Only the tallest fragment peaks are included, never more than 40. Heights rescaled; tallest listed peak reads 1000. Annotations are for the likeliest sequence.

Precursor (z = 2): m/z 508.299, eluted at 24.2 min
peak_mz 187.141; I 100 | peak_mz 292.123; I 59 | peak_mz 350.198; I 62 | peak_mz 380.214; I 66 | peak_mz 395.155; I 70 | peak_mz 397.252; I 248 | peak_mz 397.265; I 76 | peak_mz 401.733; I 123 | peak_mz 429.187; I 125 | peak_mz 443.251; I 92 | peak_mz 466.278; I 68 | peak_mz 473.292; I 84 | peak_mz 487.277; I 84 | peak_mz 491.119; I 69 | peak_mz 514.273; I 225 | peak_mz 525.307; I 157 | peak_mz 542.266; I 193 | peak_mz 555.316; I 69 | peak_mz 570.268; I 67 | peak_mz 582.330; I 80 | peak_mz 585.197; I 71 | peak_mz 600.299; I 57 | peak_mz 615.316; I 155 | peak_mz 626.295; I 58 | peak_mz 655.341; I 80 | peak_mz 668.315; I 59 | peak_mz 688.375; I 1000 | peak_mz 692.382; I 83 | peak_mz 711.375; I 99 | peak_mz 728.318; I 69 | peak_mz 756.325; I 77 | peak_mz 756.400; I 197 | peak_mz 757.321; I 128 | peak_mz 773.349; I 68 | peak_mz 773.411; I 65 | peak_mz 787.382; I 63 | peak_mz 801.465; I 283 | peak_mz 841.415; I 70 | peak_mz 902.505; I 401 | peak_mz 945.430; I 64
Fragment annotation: 397.252: y3, 525.307: y4, 688.375: y5, 801.465: y6, 902.505: y7, 756.400: b6, 443.251: y7-NH3(2+), 187.141: a2, 429.187: internal YQH, 542.266: internal LYQH
Putative peptide: ITLYQHLK
P(correct): 99%
Molecular formula: C48H78N12O12 | Bonds covered: 6 of 7 | Protein match: Nesprin-1 (SYNE1, Q8NF91) | Protein's organism: Homo sapiens | Order not shown by the fragments: L7-K8

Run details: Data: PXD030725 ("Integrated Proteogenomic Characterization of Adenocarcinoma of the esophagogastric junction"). Species sampled: Homo sapiens. Experimental condition: material: esophagogastric junction tissue. Digested with trypsin. Which instrument? autoflex.